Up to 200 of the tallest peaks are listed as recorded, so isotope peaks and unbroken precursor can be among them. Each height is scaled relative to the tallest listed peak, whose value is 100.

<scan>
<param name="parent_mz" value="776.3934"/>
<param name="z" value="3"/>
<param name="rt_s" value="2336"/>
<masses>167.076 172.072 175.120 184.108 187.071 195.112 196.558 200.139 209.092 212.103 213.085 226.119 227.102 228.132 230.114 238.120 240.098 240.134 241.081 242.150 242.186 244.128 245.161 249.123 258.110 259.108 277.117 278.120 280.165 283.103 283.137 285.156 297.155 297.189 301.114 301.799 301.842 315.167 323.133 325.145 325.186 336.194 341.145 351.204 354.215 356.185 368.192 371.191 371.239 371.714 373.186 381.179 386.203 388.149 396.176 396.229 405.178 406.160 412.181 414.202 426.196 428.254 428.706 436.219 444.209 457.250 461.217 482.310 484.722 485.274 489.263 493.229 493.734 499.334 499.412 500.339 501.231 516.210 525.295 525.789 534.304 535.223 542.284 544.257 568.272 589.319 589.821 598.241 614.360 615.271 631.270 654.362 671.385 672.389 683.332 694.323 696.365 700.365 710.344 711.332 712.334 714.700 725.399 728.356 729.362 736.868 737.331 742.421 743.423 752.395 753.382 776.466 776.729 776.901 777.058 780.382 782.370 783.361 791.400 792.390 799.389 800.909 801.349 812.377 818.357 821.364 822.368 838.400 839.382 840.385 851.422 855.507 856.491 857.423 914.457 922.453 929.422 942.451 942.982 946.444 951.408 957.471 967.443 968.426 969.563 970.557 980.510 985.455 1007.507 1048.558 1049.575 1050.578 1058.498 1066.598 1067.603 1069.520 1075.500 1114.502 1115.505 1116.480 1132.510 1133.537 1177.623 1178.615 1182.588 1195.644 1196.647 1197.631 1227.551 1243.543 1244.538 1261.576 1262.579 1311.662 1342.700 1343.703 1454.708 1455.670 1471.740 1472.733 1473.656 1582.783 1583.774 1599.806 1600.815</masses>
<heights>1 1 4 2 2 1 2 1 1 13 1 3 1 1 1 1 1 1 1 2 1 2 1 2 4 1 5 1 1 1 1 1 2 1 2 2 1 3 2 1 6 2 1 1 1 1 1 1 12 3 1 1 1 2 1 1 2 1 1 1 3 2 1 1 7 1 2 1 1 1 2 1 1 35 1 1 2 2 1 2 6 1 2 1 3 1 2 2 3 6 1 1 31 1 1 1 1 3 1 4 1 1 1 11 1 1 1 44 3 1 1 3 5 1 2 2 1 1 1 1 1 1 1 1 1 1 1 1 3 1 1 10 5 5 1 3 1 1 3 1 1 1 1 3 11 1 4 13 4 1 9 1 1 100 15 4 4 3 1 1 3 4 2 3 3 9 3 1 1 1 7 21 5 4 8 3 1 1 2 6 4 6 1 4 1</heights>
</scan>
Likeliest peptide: ADKEGNIQEFEPNLAGDKPVR
Assignment confidence: confident
Mods: none | Chemical formula: C100H159N29O35 | Share of listed intensity explained: 78% | Protein: Vacuolar protein sorting/targeting protein 10 (SMACR_04327, A0A8S9A505) | Residues: 225-245 | Order not fixed by the main ion series: A1-D2, P19-V20
Fragment ions:
172.072: int. GN
175.120: y1
184.108: int. PN-CO
187.071: b2
200.139: int. NI-CO
209.092: int. EP-H2O
212.103: int. PN
227.102: int. EP
228.132: int. NI
230.114: int. QE-CO
240.098: int. QE-H2O
242.150: int. IQ
244.128: int. DK
249.123: int. EF-CO
258.110: int. QE
259.108: int. EF-H2O
277.117: int. EF
278.120: int. EF isotope
283.103: int. EGN-H2O
285.156: int. GNI
297.155: b3-H2O
301.114: int. EGN
315.167: b3
323.133: int. EPN-H2O
325.186: int. PNL
336.194: y6^2
341.145: int. EPN
354.215: y3-NH3
371.191: int. IQE
371.239: y3
371.714: y7^2
388.149: int. EFE-H2O
405.178: int. QEF
406.160: int. EFE
426.196: b4-H2O
428.254: y8^2
428.706: b8^2
444.209: b4
482.310: y4-NH3
484.722: b9-NH3^2
485.274: y9^2
493.229: b9^2
499.334: y4
500.339: y4 isotope
501.231: b5
525.295: y10-NH3^2
568.272: int. PNLAGD
589.319: y11-H2O^2
589.821: y11-NH3^2
598.241: b6-NH3
614.360: y5
615.271: b6
654.362: y6-NH3
671.385: y6
672.389: y6 isotope
700.365: a7
710.344: b7-H2O
711.332: b7-NH3
712.334: b7-NH3 isotope
725.399: y7-NH3
728.356: b7
729.362: b7 isotope
742.421: y7
743.423: y7 isotope
791.400: y14-H2O^2
838.400: b8-H2O
839.382: b8-NH3
840.385: b8-NH3 isotope
855.507: y8
967.443: b9-H2O
968.426: b9-NH3
985.455: b9
1049.575: y10-NH3
1050.578: y10-NH3 isotope
1066.598: y10
1067.603: y10 isotope
1114.502: b10-H2O
1115.505: b10-H2O isotope
1132.510: b10
1177.623: y11-H2O
1178.615: y11-NH3
1195.644: y11
1196.647: y11 isotope
1243.543: b11-H2O
1244.538: b11-NH3
1261.576: b11
1262.579: b11 isotope
1342.700: y12
1343.703: y12 isotope
1454.708: y13-NH3
1471.740: y13
1582.783: y14-NH3
1583.774: y14-NH3 isotope
1599.806: y14
1600.815: y14 isotope
Another precursor seems to contribute: LKELFAAYQPSSAK [z=2] - b2 242.186, y5 489.263, y7 780.382, y8 851.422, y12 1311.662

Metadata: Organism of origin: Sordaria macrospora. Conditions of this sample: strain: R19027 (wild type); genotype: wild type; genome: PRJNA391581; material: mycelium; time: 7 days; medium: BMM liquid medium; method: trypsin digestion, pH 8. The protease here was trypsin.